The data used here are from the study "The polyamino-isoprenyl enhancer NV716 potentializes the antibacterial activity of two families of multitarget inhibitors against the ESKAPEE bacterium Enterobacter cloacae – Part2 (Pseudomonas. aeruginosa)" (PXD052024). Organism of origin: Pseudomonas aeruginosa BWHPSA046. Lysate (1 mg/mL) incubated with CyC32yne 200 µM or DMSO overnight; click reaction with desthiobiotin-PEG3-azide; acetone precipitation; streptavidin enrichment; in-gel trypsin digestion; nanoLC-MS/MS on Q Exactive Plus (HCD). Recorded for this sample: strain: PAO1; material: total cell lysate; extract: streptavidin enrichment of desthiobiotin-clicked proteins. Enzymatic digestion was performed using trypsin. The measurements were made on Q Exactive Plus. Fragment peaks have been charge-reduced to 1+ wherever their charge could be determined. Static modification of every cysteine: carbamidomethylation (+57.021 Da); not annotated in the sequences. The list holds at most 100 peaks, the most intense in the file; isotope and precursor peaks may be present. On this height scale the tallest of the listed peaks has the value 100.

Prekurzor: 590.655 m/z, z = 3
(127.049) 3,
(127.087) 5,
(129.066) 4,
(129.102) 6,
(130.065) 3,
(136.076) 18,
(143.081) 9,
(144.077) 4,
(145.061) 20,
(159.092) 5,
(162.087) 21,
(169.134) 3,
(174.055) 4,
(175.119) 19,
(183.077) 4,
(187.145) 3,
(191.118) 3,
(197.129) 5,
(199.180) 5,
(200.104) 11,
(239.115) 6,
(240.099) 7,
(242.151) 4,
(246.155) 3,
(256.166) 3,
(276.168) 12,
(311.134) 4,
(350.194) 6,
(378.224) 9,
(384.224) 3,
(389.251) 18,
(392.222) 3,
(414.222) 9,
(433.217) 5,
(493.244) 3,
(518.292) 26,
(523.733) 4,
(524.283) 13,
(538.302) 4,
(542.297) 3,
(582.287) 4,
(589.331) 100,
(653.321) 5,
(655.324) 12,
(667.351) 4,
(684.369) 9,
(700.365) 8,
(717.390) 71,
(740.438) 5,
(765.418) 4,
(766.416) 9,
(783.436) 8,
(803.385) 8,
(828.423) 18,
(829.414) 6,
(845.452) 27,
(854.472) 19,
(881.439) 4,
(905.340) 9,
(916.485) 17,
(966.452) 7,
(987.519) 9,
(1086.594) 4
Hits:
  AALQK(carb)EVAAQQAELTR - 0.90
Chemical formula: C74H128N24O26
Bonds covered: 12 of 15
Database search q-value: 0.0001
Protein: B-type flagellin (fliC, P72151)
Position in protein: 110-125
Protein's organism: Pseudomonas aeruginosa
Measured neutral mass: 1768.943 Da
Order taken from the database: K5-E6, Q11-A12
Ion assignments: 175.119 (y1), 276.168 (y2), 389.251 (y3), 518.292 (y4), 717.390 (y6), 845.452 (y7), 916.485 (y8), 987.519 (y9), 1086.594 (y10), 143.081 (b2), 256.166 (b3), 384.224 (b4), 684.369 (b6), 783.436 (b7), 392.222 (b7 2+), 854.472 (b8), 700.365 (y6-NH3), 350.194 (y6-H2O 2+), 828.423 (y7-NH3), 414.222 (y7-H2O 2+), 538.302 (b5-NH3), 765.418 (b7-H2O), 766.416 (b7-NH3), 200.104 (internal-AQ), 242.151 (internal-LQ), 542.297 (internal-LQK(carb)E)